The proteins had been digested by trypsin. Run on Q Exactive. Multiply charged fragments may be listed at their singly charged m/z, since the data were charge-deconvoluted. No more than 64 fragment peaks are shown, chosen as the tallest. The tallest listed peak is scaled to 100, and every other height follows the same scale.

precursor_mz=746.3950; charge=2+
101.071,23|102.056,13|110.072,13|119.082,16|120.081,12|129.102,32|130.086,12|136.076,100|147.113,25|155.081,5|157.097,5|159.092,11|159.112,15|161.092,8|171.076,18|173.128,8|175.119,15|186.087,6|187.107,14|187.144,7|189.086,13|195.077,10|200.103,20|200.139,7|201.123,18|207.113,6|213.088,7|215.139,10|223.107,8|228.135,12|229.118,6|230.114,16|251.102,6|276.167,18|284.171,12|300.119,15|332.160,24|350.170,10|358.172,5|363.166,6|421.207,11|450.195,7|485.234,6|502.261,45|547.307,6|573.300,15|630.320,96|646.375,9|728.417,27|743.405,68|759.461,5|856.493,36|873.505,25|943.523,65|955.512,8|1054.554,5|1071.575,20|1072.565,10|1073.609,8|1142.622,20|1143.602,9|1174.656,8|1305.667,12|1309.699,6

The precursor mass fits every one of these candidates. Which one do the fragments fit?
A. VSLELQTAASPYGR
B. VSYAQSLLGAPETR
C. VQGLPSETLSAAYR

The answer is B.

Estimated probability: 99%
Ion assignments:
101.07	Imm-Q
102.06	Imm-E
136.08	Imm-Y
159.11	a2
173.13	int SL-CO
175.12	y1
187.11	b2
200.10	int AQ
201.12	int SL
223.11	int SY-CO
251.10	int SY
276.17	y2
332.16	b3-H2O
350.17	b3
363.17	int YAQ
421.21	b4
450.20	int SYAQ
485.23	y4-NH3
502.26	y4
573.30	y5
630.32	y6
743.41	y7
856.49	y8
943.52	y9
1054.55	y10-NH3
1071.58	y10
1142.62	y11
1305.67	y12